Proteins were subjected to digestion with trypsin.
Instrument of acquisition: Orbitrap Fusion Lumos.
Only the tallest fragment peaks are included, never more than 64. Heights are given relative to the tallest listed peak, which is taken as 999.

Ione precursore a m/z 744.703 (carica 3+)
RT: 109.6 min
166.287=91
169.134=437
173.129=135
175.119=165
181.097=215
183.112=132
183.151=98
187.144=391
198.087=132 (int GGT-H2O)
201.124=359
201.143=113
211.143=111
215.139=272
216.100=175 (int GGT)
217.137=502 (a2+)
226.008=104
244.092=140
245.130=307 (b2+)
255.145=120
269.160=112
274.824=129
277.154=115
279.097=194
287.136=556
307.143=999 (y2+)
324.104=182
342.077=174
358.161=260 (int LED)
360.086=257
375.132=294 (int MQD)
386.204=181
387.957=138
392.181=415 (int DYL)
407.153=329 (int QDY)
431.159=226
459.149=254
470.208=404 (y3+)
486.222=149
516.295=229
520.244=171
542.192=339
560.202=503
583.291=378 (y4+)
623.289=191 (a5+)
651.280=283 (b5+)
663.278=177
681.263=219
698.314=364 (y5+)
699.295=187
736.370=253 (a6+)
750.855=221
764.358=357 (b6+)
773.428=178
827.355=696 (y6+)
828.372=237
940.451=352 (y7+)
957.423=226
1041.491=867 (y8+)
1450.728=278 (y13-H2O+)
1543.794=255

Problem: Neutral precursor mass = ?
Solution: Neutral mass = 3 × (m/z − 1.00728) = 2231.087 Da.

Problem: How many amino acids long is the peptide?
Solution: Length: 19 residues.

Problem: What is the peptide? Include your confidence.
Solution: IMQDYLIGGTVTLEDLYC(cam)K (0.99)

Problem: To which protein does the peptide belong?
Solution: Cystatin domain-containing protein (g.24087, A0A1B6F5A4, Cuerna arida), residues 45 to 63 (not unique: other genes encoding it, 2).

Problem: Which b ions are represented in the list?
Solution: b2, b5 and b6.